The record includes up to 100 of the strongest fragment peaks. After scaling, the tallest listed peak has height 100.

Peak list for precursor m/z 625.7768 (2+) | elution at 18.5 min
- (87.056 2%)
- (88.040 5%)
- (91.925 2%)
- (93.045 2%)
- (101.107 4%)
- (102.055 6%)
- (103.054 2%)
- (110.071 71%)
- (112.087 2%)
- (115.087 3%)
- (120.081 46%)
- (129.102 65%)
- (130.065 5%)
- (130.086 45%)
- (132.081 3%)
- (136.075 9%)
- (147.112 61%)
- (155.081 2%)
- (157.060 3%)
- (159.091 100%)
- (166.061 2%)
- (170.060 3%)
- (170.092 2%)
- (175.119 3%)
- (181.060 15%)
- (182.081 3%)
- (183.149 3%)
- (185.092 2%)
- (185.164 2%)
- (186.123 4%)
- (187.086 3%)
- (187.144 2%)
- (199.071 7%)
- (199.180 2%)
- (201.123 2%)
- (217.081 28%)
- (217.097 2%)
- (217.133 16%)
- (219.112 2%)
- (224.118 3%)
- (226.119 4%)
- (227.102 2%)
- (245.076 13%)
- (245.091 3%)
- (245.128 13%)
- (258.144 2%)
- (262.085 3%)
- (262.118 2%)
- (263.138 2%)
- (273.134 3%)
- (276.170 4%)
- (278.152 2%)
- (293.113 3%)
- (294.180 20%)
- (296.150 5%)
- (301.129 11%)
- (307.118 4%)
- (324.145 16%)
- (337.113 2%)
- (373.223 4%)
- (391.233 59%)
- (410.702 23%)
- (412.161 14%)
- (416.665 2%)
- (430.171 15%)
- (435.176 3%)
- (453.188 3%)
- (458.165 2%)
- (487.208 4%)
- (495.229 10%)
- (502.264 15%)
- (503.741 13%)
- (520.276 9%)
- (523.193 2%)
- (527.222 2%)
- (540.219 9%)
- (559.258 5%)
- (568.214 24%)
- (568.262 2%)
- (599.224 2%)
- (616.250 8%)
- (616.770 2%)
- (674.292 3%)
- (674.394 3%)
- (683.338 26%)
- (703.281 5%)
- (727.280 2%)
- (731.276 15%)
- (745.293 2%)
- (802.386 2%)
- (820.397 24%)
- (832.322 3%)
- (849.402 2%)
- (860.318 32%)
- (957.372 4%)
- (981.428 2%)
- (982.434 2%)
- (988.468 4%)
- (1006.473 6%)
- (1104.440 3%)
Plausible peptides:
  DEWHYEPFK (almost certain)
Modified residues: none; Chemical formula: C60H75N13O17; Monoisotopic mass: 1249.5404 Da; Explained intensity: 87%; Bonds covered: 8 of 8; Source protein: Succinyl-diaminopimelate desuccinylase (COPRO5265_1515, B5Y693); Location: 80-88; Organism: Coprothermobacter proteolyticus; Neutral mass: 1249.539 Da; Residues whose order the peaks leave open: none
Peak labels: imm(W) at 159.091, imm(H) at 110.071, y1-H2O at 129.102, y1 at 147.112, y3 at 391.233, imm(F) at 120.081, y1-NH3 at 130.086, b6 at 860.318, a2 at 217.081, y5 at 683.338, y6 at 820.397, b4 at 568.214, y6^2+ at 410.702, y2 at 294.180, internal-PF-CO at 217.133, internal-WH at 324.145, internal-HYE at 430.171, y4-H2O at 502.264, b5 at 731.276, internal-HYE-H2O at 412.161, y7^2+ at 503.741, internal-PF at 245.128, b2 at 245.076, internal-HY at 301.129, y7-NH3^2+ at 495.229, a4 at 540.219, imm(Y) at 136.075, y4 at 520.276, internal-EWHY at 616.250, imm(E) at 102.055, y7 at 1006.473, a5 at 703.281, y8-H2O^2+ at 559.258, internal-WH-CO at 296.150, a1 at 88.040, internal-WHY at 487.208, y2-H2O at 276.170, b7 at 957.372, y3-H2O at 373.223, imm(K) at 101.107, y7-H2O at 988.468, internal-HY-CO at 273.134, internal-EWH-H2O at 435.176, a6 at 832.322, b8 at 1104.440, internal-YE at 293.113, internal-EWH at 453.188, y8^2+ at 568.262, internal-HYEP at 527.222, parent-H2O^2+ at 616.770, internal-EP at 227.102, y6-H2O at 802.386

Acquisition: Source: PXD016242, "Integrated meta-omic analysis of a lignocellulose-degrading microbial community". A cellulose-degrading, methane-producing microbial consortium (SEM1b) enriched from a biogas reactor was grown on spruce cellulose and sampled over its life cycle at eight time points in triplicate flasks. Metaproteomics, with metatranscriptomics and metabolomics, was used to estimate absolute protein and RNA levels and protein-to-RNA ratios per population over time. Sample conditions: organism: SEM1b microbial consortium (Ruminiclostridium thermocellum, Coprothermobacter proteolyticus, Methanothermobacter thermautotrophicus and others); material: cells from culture; medium: spruce cellulose medium; time: 18 h. The proteins were cleaved with trypsin. Spectra were recorded on Q Exactive using HCD fragmentation.